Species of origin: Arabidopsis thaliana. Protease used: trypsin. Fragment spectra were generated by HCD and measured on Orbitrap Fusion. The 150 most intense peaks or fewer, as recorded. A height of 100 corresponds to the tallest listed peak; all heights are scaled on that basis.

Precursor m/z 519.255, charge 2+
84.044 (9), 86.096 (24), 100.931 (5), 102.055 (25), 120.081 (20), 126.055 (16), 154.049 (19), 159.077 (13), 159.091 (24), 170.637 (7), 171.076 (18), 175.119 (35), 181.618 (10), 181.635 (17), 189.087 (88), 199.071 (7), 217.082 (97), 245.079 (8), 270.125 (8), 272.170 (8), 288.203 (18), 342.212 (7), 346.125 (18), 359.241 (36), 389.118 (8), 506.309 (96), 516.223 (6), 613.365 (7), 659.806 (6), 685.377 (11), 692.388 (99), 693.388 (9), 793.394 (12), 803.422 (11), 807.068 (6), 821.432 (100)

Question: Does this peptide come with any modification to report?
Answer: None.

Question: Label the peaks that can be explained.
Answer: [(821.432, "y6+"), (692.388, "y5+"), (217.082, "b2+"), (506.309, "y4+"), (189.087, "a2+"), (359.241, "y3+"), (175.119, "y1+"), (102.055, "E immonium"), (159.091, "W immonium"), (86.096, "L/I immonium"), (120.081, "F immonium"), (346.125, "b3+"), (288.203, "y2+"), (803.422, "y6-H2O+"), (84.044, "E-H2O immonium"), (693.388, "y5+ isotope"), (199.071, "b2-H2O+"), (342.212, "y3-NH3+")]

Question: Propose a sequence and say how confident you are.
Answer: SEEWFALR, probability 99%

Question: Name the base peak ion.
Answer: You are looking at y6+ at m/z 821.432, which corresponds to the last 6 residues (EWFALR), charge 1+.

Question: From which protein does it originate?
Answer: YqaJ viral recombinase domain-containing protein (At1g67660, A0A178WQM0), residues 118 to 125.